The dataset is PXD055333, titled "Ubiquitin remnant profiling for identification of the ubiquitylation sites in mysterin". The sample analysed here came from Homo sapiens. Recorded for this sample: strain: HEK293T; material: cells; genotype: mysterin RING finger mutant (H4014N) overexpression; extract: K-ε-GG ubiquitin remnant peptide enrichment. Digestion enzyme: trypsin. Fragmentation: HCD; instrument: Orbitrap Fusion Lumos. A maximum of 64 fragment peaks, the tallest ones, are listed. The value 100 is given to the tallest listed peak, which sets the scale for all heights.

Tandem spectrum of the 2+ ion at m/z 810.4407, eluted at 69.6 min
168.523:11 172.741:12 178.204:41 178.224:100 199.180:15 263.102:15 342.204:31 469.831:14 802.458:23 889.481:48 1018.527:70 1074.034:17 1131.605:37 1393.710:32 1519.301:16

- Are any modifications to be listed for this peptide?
  Yes. To be listed: a diglycine remnant of ubiquitin on K9.

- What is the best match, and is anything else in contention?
  #1 LIDFLESGK[GG]TNLR 99%

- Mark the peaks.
  1018.527 y8+; 889.481 y7+; 1131.605 y9+; 1393.710 y11+; 342.204 b3+; 802.458 y6+; 199.180 a2+; 263.102 int(DF)

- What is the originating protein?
  Probable ATP-dependent RNA helicase DDX17 (DDX17, Q92841), residues 305 to 317.